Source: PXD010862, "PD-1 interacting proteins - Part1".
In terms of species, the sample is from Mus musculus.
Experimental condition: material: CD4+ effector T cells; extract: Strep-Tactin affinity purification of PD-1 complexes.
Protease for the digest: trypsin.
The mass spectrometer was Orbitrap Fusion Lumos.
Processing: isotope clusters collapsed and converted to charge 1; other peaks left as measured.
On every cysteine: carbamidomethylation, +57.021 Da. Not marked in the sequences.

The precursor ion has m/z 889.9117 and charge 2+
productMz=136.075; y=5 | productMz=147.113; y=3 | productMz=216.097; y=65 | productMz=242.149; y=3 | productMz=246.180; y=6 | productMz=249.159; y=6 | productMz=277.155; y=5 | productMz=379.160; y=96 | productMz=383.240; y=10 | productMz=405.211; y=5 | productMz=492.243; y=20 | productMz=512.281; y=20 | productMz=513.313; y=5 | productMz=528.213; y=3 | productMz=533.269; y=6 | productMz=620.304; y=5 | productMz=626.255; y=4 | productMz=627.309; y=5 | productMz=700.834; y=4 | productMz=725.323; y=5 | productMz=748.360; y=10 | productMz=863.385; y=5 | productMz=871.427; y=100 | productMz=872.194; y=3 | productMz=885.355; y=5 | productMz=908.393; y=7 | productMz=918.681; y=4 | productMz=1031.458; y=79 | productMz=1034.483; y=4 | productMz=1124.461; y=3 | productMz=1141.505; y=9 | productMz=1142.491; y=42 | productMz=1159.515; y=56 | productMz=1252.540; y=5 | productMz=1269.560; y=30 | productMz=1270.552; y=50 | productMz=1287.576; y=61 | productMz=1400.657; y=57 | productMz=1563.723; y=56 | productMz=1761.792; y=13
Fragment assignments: 147.113 = y1; 246.180 = y2; 383.240 = y3; 512.281 = y4; 627.309 = y5; 871.427 = y7; 1031.458 = y8; 1159.515 = y9; 1287.576 = y10; 1400.657 = y11; 700.834 = y11++; 1563.723 = y12; 216.097 = b2; 379.160 = b3; 492.243 = b4; 620.304 = b5; 748.360 = b6; 908.393 = b7; 1141.505 = y9-H2O; 1142.491 = y9-NH3; 1269.560 = y10-H2O; 1270.552 = y10-NH3; 242.149 = int(LQ); 249.159 = int(YL-CO); 277.155 = int(YL); 405.211 = int(QYL); 533.269 = int(QYLQ); 626.255 = int(PFDEH); 725.323 = int(PFDEHV); 136.075 = Imm-Y
Peptide: SQYLQQCPFDEHVK (99%)
Theoretical neutral mass: 1777.8094 Da; Precursor error: -0.3 ppm; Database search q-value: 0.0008; Protein: Albumin (ALB, P02769); Residues: 52-65; Order taken from the database: S1-Q2, P8-F9